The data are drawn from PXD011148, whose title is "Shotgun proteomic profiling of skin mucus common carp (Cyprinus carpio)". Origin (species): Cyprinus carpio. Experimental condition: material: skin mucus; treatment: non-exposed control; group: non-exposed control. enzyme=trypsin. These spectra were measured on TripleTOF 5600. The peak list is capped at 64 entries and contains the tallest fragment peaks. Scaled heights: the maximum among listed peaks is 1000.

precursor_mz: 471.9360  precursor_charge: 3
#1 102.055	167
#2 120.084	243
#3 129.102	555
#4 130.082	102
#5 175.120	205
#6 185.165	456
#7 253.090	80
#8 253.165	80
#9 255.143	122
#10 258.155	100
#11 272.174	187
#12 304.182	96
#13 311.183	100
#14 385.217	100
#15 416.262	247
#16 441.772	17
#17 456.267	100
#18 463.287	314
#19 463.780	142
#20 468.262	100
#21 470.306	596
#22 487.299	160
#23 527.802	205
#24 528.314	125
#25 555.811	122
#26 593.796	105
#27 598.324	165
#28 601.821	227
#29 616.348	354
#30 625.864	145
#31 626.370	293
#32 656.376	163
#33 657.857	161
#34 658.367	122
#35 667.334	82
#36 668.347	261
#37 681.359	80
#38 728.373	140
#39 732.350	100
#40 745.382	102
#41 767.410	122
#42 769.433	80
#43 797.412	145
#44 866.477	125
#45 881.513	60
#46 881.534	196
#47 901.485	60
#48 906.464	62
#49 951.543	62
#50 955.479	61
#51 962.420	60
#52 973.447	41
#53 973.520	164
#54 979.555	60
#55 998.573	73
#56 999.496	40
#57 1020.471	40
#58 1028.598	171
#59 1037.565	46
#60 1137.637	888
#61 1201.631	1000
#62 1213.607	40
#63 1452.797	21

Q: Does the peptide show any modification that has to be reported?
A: Yes, record oxidation on M3.

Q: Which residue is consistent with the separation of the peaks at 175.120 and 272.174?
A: Gap: 97.054 | Match: proline (P) | Residue mass: 97.053

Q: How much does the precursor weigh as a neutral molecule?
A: 1412.786 Da, calculated as (m/z − 1.00728) × 3.

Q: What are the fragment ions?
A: Imm-E = 102.055, y1 = 175.120, a2 = 185.165, y2-NH3 = 255.143, y2 = 272.174, y8++ = 463.287, y4 = 470.306, y9++ = 527.802, y11-CH4SO++ = 625.864, y6 = 656.376, y11++ = 657.857, b9-CH4SO = 979.555, y9-NH3 = 1037.565, y10-CH4SO = 1137.637, y10 = 1201.631

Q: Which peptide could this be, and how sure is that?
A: VIM[Oxidation]ELRADVVPR
Confidence in the match: very high, 99%
Also possible: -